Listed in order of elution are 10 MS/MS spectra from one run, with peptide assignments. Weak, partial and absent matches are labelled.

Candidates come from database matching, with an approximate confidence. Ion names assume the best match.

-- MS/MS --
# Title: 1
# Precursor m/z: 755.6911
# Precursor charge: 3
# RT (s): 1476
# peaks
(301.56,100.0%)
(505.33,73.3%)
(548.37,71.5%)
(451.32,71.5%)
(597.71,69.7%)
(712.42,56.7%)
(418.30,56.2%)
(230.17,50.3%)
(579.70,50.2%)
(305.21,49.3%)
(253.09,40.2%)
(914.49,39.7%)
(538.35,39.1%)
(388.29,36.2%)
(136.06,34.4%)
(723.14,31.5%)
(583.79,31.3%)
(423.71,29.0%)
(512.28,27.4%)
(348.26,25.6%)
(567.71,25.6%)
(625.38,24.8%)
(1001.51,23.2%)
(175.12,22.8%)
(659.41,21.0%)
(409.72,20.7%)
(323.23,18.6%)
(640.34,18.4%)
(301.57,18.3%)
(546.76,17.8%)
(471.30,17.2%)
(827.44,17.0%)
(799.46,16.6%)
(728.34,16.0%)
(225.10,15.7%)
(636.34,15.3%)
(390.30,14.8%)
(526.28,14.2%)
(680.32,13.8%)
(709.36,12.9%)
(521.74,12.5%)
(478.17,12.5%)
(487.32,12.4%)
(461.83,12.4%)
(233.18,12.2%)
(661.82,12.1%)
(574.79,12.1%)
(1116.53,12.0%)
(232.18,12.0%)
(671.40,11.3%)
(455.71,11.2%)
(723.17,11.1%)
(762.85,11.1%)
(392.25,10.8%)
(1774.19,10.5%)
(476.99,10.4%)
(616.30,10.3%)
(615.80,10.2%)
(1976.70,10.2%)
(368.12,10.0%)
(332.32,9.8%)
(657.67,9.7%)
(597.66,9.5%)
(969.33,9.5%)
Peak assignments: 451.32 y1 +K[TMTpro], 538.35 y2 +S, 625.38 y3 +S, 712.42 y4 +S, 827.44 y5 +D, 1001.51 y7 +SS, 1116.53 y8 +D, 418.30 b1 +[TMTpro]-L, 505.33 b2 +S, 487.32 b2-H2O, 671.40 b4-H3PO4, 799.46 b5-H3PO4, 526.28 b7-H3PO4^2, 583.79 b8-H3PO4^2, 728.34 b11-H3PO4^2, 390.30 a1, 368.12 DHD internal, 305.21 tag ion
Top hit: [TMTpro]-LSPS[Phospho]QDHDSSDSSSK[TMTpro]
Estimated probability: 0.95
Lower-ranked matches: [TMTpro]-LS[Phospho]PSQDHDSSDSSSK[TMTpro] (prob. 0.05)
Mods: a TMTpro tag on the N-terminus, phosphorylation on S4 and a TMTpro tag on K15
Formula: C77[13C]14H148N21[15N]4O39P
Calculated monoisotopic mass: 2264.0455 Da
Share of listed intensity explained: 34%
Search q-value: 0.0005

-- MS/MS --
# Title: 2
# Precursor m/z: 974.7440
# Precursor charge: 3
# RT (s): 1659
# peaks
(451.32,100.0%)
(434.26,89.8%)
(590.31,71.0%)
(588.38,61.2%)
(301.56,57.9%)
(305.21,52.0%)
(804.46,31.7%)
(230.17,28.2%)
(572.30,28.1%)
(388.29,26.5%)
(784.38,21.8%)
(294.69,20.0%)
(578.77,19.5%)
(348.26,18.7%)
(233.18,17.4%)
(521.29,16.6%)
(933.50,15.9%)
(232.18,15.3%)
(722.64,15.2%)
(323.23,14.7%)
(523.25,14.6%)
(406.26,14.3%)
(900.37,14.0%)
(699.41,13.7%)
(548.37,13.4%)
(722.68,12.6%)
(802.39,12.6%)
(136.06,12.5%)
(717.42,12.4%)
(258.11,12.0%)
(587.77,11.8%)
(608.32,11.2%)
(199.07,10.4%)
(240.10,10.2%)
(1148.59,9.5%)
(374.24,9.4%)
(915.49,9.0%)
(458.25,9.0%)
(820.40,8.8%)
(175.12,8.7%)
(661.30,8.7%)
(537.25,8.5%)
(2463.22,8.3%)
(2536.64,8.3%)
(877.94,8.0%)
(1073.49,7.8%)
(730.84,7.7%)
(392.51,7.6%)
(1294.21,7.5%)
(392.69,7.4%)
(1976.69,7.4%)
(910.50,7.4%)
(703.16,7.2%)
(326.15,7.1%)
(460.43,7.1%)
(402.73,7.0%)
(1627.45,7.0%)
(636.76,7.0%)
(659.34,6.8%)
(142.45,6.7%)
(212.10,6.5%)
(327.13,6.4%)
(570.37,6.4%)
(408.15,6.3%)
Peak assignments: 451.32 y1 +K[TMTpro], 588.38 y2 +H, 294.69 y2^2, 717.42 y3 +E, 804.46 y4 +S, 402.73 y4^2, 933.50 y5 +E, 1148.59 y7 +SQ, 434.26 b1 +[TMTpro]-E, 521.29 b2 +S, 900.37 b5 +S[Phospho]PD, 570.37 y2-H2O, 699.41 y3-H2O, 915.49 y5-H2O, 458.25 y5-H2O^2, 590.31 b3-H3PO4, 802.39 b5-H3PO4, 406.26 a1, 240.10 EQ-H2O internal, 258.11 EQ internal, 305.21 tag ion
Top hit: [TMTpro]-ESS[Phospho]PDGS[Phospho]YTEEQSQESEHK[TMTpro]
Estimated probability: 0.25
Lower-ranked matches: [TMTpro]-ESSPDGS[Phospho]Y[Phospho]TEEQSQESEHK[TMTpro] (prob. 0.25); [TMTpro]-ESSPDGS[Phospho]YT[Phospho]EEQSQESEHK[TMTpro] (prob. 0.15); [TMTpro]-ESS[Phospho]PDGSY[Phospho]TEEQSQESEHK[TMTpro] (prob. 0.15)

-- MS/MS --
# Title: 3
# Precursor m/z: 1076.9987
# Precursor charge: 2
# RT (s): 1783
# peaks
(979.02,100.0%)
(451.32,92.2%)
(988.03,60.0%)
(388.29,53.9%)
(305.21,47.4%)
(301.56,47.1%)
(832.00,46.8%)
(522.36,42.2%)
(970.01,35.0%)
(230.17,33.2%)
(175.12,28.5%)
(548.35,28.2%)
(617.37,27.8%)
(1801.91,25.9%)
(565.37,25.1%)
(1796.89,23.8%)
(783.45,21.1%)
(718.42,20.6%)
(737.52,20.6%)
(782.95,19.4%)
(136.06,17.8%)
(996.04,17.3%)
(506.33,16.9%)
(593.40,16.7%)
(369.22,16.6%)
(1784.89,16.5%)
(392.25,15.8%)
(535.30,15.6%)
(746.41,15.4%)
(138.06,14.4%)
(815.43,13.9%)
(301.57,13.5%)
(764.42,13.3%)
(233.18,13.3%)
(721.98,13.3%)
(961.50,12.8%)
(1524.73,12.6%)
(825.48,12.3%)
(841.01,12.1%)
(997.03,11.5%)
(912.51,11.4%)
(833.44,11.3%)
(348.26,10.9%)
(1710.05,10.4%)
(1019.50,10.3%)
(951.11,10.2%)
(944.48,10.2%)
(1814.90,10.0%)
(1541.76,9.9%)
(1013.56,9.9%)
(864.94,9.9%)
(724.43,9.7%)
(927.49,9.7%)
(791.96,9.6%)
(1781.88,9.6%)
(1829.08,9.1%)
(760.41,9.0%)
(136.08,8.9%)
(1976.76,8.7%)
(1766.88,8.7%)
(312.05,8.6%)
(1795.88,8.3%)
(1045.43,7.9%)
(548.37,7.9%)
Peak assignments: 451.32 y1 +K[TMTpro], 522.36 y2 +A, 593.40 y3 +A, 724.43 y4 +M, 825.48 y5 +T, 912.51 y6 +S, 392.25 b1 +[TMTpro]-S, 548.35 b2 +R, 764.42 b4 +SE, 617.37 b3-H2O, 746.41 b4-H2O, 833.44 b5-H3PO4, 305.21 tag ion
Top hit: [TMTpro]-SRSES[Phospho]ET[Phospho]STMAAK[TMTpro]
Estimated probability: 0.40
Lower-ranked matches: [TMTpro]-SRS[Phospho]ES[Phospho]ETSTMAAK[TMTpro] (prob. 0.35); [TMTpro]-SRS[Phospho]ESET[Phospho]STMAAK[TMTpro] (prob. 0.15)

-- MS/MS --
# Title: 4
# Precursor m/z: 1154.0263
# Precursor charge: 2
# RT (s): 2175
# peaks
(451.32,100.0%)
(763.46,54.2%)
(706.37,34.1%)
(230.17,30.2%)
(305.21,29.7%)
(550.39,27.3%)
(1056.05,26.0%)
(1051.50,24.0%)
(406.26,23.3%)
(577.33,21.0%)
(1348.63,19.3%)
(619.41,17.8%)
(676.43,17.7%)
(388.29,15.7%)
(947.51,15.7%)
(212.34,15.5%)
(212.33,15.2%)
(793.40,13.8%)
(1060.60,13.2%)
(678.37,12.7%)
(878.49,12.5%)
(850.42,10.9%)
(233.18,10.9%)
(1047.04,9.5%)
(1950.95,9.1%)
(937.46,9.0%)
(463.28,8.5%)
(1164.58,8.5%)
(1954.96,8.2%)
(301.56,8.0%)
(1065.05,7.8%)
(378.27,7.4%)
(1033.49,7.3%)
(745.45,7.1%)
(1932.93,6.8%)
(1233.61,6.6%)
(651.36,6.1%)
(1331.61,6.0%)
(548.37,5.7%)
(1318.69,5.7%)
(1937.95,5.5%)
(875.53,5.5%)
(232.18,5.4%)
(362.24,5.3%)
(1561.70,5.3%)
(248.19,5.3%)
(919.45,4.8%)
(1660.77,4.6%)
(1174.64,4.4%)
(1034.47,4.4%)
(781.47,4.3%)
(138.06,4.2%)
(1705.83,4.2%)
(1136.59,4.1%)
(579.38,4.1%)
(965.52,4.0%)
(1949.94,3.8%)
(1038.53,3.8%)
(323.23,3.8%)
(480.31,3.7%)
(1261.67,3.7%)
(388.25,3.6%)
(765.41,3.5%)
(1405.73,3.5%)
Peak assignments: 451.32 y1 +K[TMTpro], 550.39 y2 +V, 406.26 b1 +[TMTpro]-T, 463.28 b2 +G, 577.33 b3 +N, 706.37 b4 +E, 793.40 b5 +S, 850.42 b6 +G, 937.46 b7 +S, 1051.50 b8 +N, 1164.58 b9 +L, 619.41 y3-H3PO4, 676.43 y4-H3PO4, 763.46 y5-H3PO4, 878.49 y6-H3PO4, 919.45 b7-H2O, 1033.49 b8-H2O, 1034.47 b8-NH3, 1233.61 b10-H3PO4, 1348.63 b11-H3PO4, 378.27 a1, 678.37 a4, 765.41 a5, 1136.59 a9, 305.21 tag ion
Top hit: [TMTpro]-TGNESGSNLS[Phospho]DSGS[Phospho]VK[TMTpro]
Estimated probability: 0.98
Mods: a TMTpro tag on the N-terminus, phosphorylation on S10, phosphorylation on S14 and a TMTpro tag on K16
Formula: C75[13C]14H151N21[15N]4O41P2
Calculated monoisotopic mass: 2306.0326 Da
Share of listed intensity explained: 61%

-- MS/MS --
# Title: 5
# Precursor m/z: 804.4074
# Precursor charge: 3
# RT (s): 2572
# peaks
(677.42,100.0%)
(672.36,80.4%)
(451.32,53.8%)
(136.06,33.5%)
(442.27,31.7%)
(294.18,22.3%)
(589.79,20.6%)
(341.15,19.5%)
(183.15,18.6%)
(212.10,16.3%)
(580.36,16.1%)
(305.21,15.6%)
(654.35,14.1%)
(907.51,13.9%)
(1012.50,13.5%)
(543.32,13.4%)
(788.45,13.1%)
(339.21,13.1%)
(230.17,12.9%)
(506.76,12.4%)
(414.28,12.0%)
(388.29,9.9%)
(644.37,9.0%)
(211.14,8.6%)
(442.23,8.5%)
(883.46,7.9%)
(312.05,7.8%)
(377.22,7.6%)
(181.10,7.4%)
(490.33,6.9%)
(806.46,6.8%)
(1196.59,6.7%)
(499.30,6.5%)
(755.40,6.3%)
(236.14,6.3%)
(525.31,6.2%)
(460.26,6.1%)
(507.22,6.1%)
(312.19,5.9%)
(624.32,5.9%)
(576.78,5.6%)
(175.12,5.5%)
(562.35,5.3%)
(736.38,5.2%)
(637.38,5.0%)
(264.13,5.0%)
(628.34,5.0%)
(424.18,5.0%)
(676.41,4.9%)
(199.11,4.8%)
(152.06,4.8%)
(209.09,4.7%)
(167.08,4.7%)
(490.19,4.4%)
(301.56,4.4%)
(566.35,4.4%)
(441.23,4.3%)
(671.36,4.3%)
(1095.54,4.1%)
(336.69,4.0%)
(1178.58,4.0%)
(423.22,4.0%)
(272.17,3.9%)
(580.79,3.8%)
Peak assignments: 451.32 y1 +K[TMTpro], 580.36 y2 +E, 677.42 y3 +P, 339.21 y3^2, 806.46 y4 +E, 907.51 y5 +T, 442.27 b1 +[TMTpro]-H, 543.32 b2 +T, 672.36 b3 +E, 336.69 b3^2, 883.46 b5 +PN, 442.23 b5^2, 1012.50 b6 +E, 506.76 b6^2, 562.35 y2-H2O, 788.45 y4-H2O, 525.31 b2-H2O, 654.35 b3-H2O, 1095.54 b7-H2O, 1196.59 b8-H3PO4, 414.28 a1, 644.37 a3, 183.15 PL-CO internal, 211.14 PL internal, 212.10 PN internal, 294.18 PLT-H2O internal, 312.19 PLT internal, 341.15 EPN internal, 441.23 PLTE internal, 305.21 tag ion
Top hit: [TMTpro]-HTEPNETT[Phospho]PLTEPEK[TMTpro]
Estimated probability: 0.75
Lower-ranked matches: [TMTpro]-HTEPNET[Phospho]TPLTEPEK[TMTpro] (prob. 0.20)

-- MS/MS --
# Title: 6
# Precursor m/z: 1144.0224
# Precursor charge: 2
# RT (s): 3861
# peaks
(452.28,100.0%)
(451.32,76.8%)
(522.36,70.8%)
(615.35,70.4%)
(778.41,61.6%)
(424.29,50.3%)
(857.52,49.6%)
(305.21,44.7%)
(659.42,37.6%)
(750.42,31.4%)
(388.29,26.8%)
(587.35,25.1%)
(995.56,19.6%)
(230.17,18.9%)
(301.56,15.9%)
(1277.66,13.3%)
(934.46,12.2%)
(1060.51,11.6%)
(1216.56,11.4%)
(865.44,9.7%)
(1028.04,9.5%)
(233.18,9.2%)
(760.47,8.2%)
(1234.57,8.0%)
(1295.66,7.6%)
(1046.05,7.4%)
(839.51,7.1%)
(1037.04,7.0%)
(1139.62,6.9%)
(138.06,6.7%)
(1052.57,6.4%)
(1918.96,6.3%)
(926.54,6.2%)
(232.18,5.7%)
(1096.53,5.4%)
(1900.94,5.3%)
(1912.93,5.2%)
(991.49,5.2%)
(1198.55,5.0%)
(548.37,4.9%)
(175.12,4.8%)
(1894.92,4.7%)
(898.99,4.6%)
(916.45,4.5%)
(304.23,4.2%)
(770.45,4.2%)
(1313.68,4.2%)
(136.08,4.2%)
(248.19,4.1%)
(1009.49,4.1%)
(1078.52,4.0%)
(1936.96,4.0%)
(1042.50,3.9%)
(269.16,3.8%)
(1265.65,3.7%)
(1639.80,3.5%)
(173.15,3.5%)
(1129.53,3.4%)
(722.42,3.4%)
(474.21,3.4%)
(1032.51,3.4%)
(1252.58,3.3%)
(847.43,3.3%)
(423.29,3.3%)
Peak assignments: 451.32 y1 +K[TMTpro], 522.36 y2 +A, 659.42 y3 +H, 760.47 y4 +T, 857.52 y5 +P, 452.28 b1 +[TMTpro]-F, 615.35 b2 +Y, 778.41 b3 +Y, 865.44 b4 +S, 1009.49 b6 +SG, 1096.53 b7 +S, 839.51 y5-H2O, 926.54 y6-H3PO4, 847.43 b4-H2O, 934.46 b5-H2O, 991.49 b6-H2O, 1078.52 b7-H2O, 424.29 a1, 587.35 a2, 750.42 a3, 136.08 Y immonium, 305.21 tag ion
Top hit: [TMTpro]-FYYSSGSS[Phospho]S[Phospho]PTHAK[TMTpro]
Estimated probability: 0.90
Lower-ranked matches: [TMTpro]-FYYSSGS[Phospho]SS[Phospho]PTHAK[TMTpro] (prob. 0.05)
Mods: a TMTpro tag on the N-terminus, phosphorylation on S8, phosphorylation on S9 and a TMTpro tag on K14
Formula: C84[13C]14H147N19[15N]4O35P2
Calculated monoisotopic mass: 2286.0256 Da
Share of listed intensity explained: 70%
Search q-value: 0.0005

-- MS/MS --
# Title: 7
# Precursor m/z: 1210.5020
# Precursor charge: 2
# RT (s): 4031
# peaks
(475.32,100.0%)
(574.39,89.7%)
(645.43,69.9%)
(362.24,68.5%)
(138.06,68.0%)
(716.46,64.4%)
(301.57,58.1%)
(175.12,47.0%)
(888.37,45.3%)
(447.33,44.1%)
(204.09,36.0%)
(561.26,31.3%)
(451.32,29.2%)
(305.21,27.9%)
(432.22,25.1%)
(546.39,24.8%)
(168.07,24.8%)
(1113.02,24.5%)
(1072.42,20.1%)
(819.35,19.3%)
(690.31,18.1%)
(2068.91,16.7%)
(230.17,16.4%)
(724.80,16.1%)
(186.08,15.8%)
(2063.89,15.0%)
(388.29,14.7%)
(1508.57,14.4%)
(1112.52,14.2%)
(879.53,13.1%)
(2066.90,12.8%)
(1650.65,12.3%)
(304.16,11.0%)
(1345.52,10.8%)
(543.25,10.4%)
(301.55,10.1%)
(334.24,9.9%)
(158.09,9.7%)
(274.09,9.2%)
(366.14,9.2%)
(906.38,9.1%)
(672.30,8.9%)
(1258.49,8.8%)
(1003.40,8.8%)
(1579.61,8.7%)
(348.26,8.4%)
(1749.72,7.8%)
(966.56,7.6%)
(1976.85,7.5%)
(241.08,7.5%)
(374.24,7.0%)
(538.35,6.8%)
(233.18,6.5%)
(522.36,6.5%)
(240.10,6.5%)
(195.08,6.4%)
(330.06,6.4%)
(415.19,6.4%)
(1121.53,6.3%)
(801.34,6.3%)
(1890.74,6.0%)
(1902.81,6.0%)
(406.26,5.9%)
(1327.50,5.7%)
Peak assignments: 175.12 y1 +R, 304.16 y2 +E, 432.22 y3 +Q, 561.26 y4 +E, 690.31 y5 +E, 819.35 y6 +E, 362.24 b1 +[TMTpro]-G, 475.32 b2 +L, 574.39 b3 +V, 645.43 b4 +A, 716.46 b5 +A, 879.53 b6 +Y, 966.56 b7 +S, 158.09 y1-NH3, 415.19 y3-NH3, 543.25 y4-H2O, 672.30 y5-H2O, 801.34 y6-H2O, 888.37 y7-H3PO4, 1003.40 y8-H3PO4, 334.24 a1, 447.33 a2, 546.39 a3, 305.21 tag ion
Top hit: [TMTpro]-GLVAAYSGES[Phospho]DS[Phospho]EEEQER
Estimated probability: 0.90
Lower-ranked matches: [TMTpro]-GLVAAYS[Phospho]GESDS[Phospho]EEEQER (prob. 0.10)
Mods: a TMTpro tag on the N-terminus, phosphorylation on S10 and phosphorylation on S12
Formula: C87[13C]7H149N23[15N]2O45P2
Calculated monoisotopic mass: 2418.9790 Da
Share of listed intensity explained: 57%

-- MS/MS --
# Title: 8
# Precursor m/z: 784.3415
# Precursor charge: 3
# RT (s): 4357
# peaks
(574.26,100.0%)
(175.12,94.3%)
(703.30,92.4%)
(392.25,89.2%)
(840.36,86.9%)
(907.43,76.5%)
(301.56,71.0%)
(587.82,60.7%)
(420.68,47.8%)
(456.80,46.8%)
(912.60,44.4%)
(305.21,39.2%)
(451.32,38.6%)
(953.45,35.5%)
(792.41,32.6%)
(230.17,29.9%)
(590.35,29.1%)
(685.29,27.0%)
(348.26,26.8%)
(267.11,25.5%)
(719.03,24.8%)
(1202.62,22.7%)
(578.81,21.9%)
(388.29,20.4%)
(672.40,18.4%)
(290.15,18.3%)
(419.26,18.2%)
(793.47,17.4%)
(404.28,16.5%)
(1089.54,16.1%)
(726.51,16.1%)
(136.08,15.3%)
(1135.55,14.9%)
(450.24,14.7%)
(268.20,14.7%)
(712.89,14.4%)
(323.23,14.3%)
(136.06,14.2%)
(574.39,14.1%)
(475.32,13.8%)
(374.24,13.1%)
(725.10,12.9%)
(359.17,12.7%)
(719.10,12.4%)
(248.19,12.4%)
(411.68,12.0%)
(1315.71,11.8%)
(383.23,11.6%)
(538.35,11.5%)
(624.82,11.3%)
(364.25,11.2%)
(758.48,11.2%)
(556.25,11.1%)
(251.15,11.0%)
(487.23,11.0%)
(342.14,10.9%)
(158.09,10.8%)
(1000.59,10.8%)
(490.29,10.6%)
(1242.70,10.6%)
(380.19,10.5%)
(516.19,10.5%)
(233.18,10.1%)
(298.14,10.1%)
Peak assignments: 175.12 y1 +R, 290.15 y2 +D, 392.25 b1 +[TMTpro]-S, 590.35 b3 +PT, 792.41 b5 +SD, 907.43 b6 +D, 158.09 y1-NH3, 359.17 y3-H3PO4, 487.23 y4-H3PO4, 574.26 y5-H3PO4, 703.30 y6-H3PO4, 840.36 y7-H3PO4, 420.68 y7-H3PO4^2, 953.45 y8-H3PO4, 1089.54 b8-H3PO4, 1202.62 b9-H3PO4, 1315.71 b10-H3PO4, 364.25 a1, 251.15 LH internal, 267.11 HE internal, 380.19 LHE internal, 516.19 PTSDD internal, 305.21 tag ion
Top hit: [TMTpro]-SPTSDDIS[Phospho]LLHESQS[Phospho]DR
Estimated probability: 0.95
Mods: a TMTpro tag on the N-terminus, phosphorylation on S8 and phosphorylation on S15
Formula: C84[13C]7H150N24[15N]2O42P2
Calculated monoisotopic mass: 2350.0052 Da
Share of listed intensity explained: 52%

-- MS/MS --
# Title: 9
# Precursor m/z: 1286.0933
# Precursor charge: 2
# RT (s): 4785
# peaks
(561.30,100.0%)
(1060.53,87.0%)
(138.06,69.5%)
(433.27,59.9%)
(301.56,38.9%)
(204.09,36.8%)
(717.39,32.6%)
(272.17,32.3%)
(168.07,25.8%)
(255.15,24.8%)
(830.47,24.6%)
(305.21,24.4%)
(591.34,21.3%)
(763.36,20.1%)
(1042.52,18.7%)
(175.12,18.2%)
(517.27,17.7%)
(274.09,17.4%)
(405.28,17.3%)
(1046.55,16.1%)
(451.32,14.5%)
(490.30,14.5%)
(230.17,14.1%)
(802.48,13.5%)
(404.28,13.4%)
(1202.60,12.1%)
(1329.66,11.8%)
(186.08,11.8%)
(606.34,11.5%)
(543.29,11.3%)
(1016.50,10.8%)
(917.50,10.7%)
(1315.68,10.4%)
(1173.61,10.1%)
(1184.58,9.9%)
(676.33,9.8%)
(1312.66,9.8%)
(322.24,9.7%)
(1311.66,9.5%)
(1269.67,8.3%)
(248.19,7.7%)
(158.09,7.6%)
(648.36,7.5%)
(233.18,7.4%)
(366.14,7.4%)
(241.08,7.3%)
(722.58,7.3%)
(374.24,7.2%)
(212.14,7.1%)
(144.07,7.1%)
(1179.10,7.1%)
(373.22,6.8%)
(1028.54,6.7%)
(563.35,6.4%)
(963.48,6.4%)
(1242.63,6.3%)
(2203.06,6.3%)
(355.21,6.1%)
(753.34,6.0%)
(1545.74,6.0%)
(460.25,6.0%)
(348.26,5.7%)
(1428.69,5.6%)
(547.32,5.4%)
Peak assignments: 175.12 y1 +R, 272.17 y2 +P, 373.22 y3 +T, 460.25 y4 +S, 561.30 y5 +T, 676.33 y6 +D, 763.36 y7 +S, 963.48 y9 +SI, 1060.53 y10 +P, 1173.61 y11 +I, 433.27 b1 +[TMTpro]-Q, 490.30 b2 +G, 591.34 b3 +T, 648.36 b4 +G, 158.09 y1-NH3, 255.15 y2-NH3, 355.21 y3-H2O, 543.29 y5-H2O, 1042.52 y10-H2O, 1242.63 y12-H3PO4, 1329.66 y13-H3PO4, 1545.74 y15-H3PO4, 717.39 b5-H3PO4, 830.47 b6-H3PO4, 917.50 b7-H3PO4, 1046.55 b8-H3PO4, 405.28 a1, 563.35 a3, 305.21 tag ion
Top hit: [TMTpro]-QGTGS[Phospho]LSESS[Phospho]IPSISDTSTPR
Estimated probability: 0.75
Lower-ranked matches: [TMTpro]-QGTGS[Phospho]LSES[Phospho]SIPSISDTSTPR (prob. 0.10)

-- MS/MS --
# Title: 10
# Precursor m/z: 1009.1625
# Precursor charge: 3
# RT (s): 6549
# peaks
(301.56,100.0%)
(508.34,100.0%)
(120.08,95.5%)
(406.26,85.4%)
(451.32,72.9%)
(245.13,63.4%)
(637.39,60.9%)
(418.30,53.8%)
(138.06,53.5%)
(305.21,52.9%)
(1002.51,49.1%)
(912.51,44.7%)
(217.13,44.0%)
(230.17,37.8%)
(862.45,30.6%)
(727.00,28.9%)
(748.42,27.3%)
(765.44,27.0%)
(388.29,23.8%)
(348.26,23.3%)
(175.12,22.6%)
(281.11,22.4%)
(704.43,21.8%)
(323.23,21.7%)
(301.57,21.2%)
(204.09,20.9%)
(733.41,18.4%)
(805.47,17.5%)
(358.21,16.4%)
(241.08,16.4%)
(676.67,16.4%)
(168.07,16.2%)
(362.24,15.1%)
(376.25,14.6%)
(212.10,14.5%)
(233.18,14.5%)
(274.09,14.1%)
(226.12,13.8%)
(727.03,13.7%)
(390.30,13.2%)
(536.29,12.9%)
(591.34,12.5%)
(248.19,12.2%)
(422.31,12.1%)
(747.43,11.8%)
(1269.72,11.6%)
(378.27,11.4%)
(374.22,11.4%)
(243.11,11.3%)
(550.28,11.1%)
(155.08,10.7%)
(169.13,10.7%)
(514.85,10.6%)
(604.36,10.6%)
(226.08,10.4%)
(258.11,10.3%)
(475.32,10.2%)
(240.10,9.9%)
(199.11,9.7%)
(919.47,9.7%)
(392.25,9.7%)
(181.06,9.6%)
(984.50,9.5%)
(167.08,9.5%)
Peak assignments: 451.32 y1 +K[TMTpro], 508.34 y2 +G, 637.39 y3 +E, 765.44 y4 +Q, 912.51 y5 +F, 1269.72 y8 +PFL, 406.26 b1 +[TMTpro]-T, 604.36 b3 +PT, 733.41 b4 +E, 862.45 b5 +E, 919.47 b6 +G, 747.43 y4-H2O, 748.42 y4-NH3, 374.22 y4-H2O^2, 1002.51 b7-H3PO4, 378.27 a1, 475.32 a2, 199.11 PT internal, 212.10 NP internal, 217.13 PF-CO internal, 240.10 EQ-H2O internal, 243.11 QN internal, 245.13 PF internal, 258.11 EQ internal, 358.21 PFL internal, 536.29 FLFQ internal, 120.08 F immonium, 305.21 tag ion
Top hit: [TMTpro]-TPTEEGT[Phospho]PTSEQNPFLFQEGK[TMTpro]
Estimated probability: 0.98
Mods: a TMTpro tag on the N-terminus, phosphorylation on T7 and a TMTpro tag on K21
Formula: C118[13C]14H204N27[15N]4O47P
Calculated monoisotopic mass: 3024.4615 Da
Share of listed intensity explained: 56%
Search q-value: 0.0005

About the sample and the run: The sample was sourced from Mus musculus. Sample details: material: brain. Proteins were cut into peptides with trypsin. Run on Q Exactive HF, fragmented with HCD.